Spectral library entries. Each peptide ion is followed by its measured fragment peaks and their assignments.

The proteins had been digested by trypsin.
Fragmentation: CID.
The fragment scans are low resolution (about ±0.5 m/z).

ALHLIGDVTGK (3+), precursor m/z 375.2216
110.14	55 = imm. H
129.11	170 = y1-H2O
130.10	101
147.08	162 = y1
157.11	54 = a2
173.04	85
175.12	42
186.17	66 = y2-H2O
187.11	103 = y2-NH3
199.19	52
202.58	96
204.11	205 = y2
215.15	56
226.15	53
227.15	65
251.26	181 = y5-H2O 2+
252.30	43
281.60	44
287.28	70 = y3-H2O
289.07	566 = y6 2+
289.80	131
295.11	40
297.13	58
305.32	60 = y3
336.29	54
386.39	55
387.41	101
390.34	416
391.37	77
396.47	695
401.52	53
404.35	649 = y4
405.35	102 = y4 iso1
410.47	344 = b8 2+
419.32	38
435.28	289 = b4
436.27	86 = b4 iso1
437.72	89
438.44	47
446.77	73
449.38	39
452.09	65
461.04	222 = b9 2+
470.50	514 = y9 2+
490.36	50
492.30	43
494.31	49
518.03	131 = y10-H2O 2+
519.31	302 = y5
520.30	136 = y5 iso1
527.00	403 = y10 2+
536.36	61
548.38	364 = b5
549.40	121 = b5 iso1
558.31	143 = y6-H2O
576.33	1000 = y6
577.35	227 = y6 iso1
605.39	164 = b6
607.39	44
706.50	46
707.58	39
720.47	460 = b7
721.50	145 = b7 iso1
819.47	45 = b8
Certainty: very strong

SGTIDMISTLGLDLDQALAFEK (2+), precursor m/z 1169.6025
423.26	66 = y3
494.29	61 = y4
495.36	29
587.34	41 = b6-H2O
607.43	39 = y5
656.41	22
678.52	24 = y6
682.46	33
700.42	93 = b7-H2O
718.42	72 = b7
769.20	23
775.53	25
789.60	26
806.48	65 = y7
807.42	23 = y7 iso1
831.61	24
870.53	48
871.47	27
888.65	39
921.61	82 = y8
922.58	48 = y8 iso1
938.35	24
983.54	183
984.57	36
1001.56	136 = b10-H2O
1002.63	49 = b10-H2O iso1
1019.54	54 = b10
1020.74	29 = b10 iso1
1034.64	106 = y9
1035.66	50 = y9 iso1
1040.73	80
1041.63	32
1076.74	25
1189.63	29 = b12
1262.72	160 = y11
1263.69	93 = y11 iso1
1301.76	24 = y12-H2O
1304.81	45 = b13
1319.74	1000 = y12
1320.76	373 = y12 iso1
1321.77	61
1399.82	29 = b14-H2O
1417.67	34 = b14
1432.89	169 = y13
1433.93	110 = y13 iso1
1533.16	32
1534.01	101 = y14
1534.99	81 = y14 iso1
1585.04	44
1585.94	36
1620.85	263 = y15
1622.03	193 = y15 iso1
1623.02	32
1660.97	24 = b16
1731.96	24 = b17
1734.10	58 = y16
1827.00	24 = b18-H2O
1845.16	42
1846.22	57
1865.39	28
1866.22	23
1898.58	32
1916.78	68
1917.82	37
Certainty: very strong